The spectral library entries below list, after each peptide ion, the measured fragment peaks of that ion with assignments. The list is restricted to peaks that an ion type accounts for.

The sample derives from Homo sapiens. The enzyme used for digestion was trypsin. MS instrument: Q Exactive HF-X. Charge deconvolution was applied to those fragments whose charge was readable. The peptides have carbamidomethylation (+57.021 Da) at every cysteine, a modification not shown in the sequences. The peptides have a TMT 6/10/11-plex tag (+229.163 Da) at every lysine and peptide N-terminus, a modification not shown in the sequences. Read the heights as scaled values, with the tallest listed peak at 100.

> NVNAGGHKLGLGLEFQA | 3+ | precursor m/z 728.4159
1. 101.07 [12.21] Imm-Q
2. 102.06 [4.65] Imm-E
3. 110.07 [29.42] Imm-H
4. 120.08 [56.20] Imm-F
5. 143.12 [5.08] LG-CO internal
6. 171.11 [5.40] LG internal
7. 200.10 [26.49] y2-H2O
8. 201.09 [24.24] y2-NH3
9. 218.11 [8.21] y2
10. 228.13 [2.03] GLG internal
11. 230.17 [69.53] whole tag
12. 243.13 [2.62] LE internal
13. 276.14 [13.46] FQ internal
14. 300.16 [2.96] GLE internal
15. 316.22 [2.63] a1
16. 341.22 [1.92] LGLG internal
17. 344.21 [17.63] b1
18. 348.16 [5.01] y3-NH3
19. 365.18 [2.19] y3
20. 415.29 [6.21] a2
21. 443.28 [10.82] b2
22. 528.37 [1.59] KLG internal
23. 552.35 [1.55] GHK internal
24. 557.33 [16.61] b3
25. 600.37 [2.07] a4
26. 609.37 [1.88] GGHK internal
27. 628.36 [11.01] b4
28. 665.43 [2.72] GHKL internal
29. 685.38 [10.25] b5
30. 714.41 [1.94] a6
31. 742.41 [24.13] b6
32. 851.47 [27.12] a7
33. 879.47 [27.61] b7
34. 1208.73 [22.91] a8
35. 1219.70 [4.45] b8-NH3
36. 1236.72 [94.09] b8
37. 1321.81 [15.20] a9
38. 1332.79 [2.33] b9-NH3
39. 1349.81 [44.09] b9
40. 1378.84 [3.31] a10
41. 1388.82 [1.67] b10-H2O
42. 1406.83 [99.95] b10
43. 1491.92 [33.86] a11
44. 1519.92 [38.75] b11
45. 1548.94 [7.14] a12
46. 1559.92 [8.25] b12-NH3
47. 1576.94 [100.00] b12
48. 1662.03 [13.90] a13
49. 1690.02 [23.61] b13
50. 1791.07 [7.01] a14
51. 1801.07 [1.90] b14-H2O
52. 1802.05 [2.16] b14-NH3
53. 1819.07 [34.01] b14
Conf.: 0.99